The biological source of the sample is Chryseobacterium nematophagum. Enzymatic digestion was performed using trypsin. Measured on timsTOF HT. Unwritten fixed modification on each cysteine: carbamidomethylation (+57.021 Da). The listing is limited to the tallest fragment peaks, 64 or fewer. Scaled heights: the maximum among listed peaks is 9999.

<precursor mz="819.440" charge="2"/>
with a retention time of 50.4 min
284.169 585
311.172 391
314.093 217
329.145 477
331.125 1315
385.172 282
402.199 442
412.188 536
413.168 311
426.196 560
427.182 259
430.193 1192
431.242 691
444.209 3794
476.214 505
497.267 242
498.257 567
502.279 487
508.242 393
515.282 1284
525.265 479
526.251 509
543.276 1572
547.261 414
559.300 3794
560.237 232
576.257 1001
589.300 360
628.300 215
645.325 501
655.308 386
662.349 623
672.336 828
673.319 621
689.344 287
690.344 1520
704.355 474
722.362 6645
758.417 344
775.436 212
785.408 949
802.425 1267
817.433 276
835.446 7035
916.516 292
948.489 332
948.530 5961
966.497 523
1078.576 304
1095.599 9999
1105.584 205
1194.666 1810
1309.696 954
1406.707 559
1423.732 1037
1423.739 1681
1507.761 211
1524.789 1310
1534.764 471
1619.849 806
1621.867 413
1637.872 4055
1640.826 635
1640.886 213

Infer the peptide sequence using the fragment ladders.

Neutral precursor mass: 1636.865 Da, from m/z 819.440 at charge 2+.

The y series is read from the C-terminus and starts from water plus a proton (19.018):
y2 284.169: +265.151 = possibly H + K (order not shown)
y3 431.242: +147.073 = F
y4 502.279: +71.037 = A
y5 559.300: +57.021 = G
y6 722.362: +163.062 = Y
y7 835.446: +113.084 = L/I
y8 948.530: +113.084 = L/I
y9 1095.599: +147.069 = F
y10 1194.666: +99.067 = V
y11 1309.696: +115.030 = D
y12 1423.739: +114.043 = N
y13 1524.789: +101.050 = T
Beyond the last y ion, up to the whole peptide (MH+): 113.08 = L/I

The b ions, taken from the N-terminus, build up from a proton (1.007):
b? 444.209: +443.202 = a gap of unknown composition
b? 543.276: +99.067 = V
b? 690.344: +147.068 = F
b? 916.516: +226.172 = tentatively L/I + L/I

Partial sequence: LTNDVFLLYGAF[gap 265.151]. Any L could be I.

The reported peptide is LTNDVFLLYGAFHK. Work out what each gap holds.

The gap of 265.151 is HK, calculated 265.154.
The peptide's calculated mass is 1636.861 Da.

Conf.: 0.99
Peaks accounted for:
- y2, 284.169
- y3, 431.242
- y4, 502.279
- y5, 559.300
- y6, 722.362
- y7, 835.446
- y8, 948.530
- y9, 1095.599
- y10, 1194.666
- y11, 1309.696
- y12, 1423.739
- y13, 1524.789
- b4, 444.209
- b5, 543.276
- b6, 690.344
- b8, 916.516
- y9-NH3, 1078.576
- y12-NH3, 1406.707
- y13-NH3, 1507.761
- b3-H2O, 311.172
- b4-H2O, 426.196
- b4-NH3, 427.182
- b5-H2O, 525.265
- b5-NH3, 526.251
- b6-H2O, 672.336
- b6-NH3, 673.319
- a5, 515.282
- a6, 662.349
- p, 1637.872
- int NDV, 329.145
- int TND, 331.125
- int TNDV, 430.193
- int NDVF, 476.214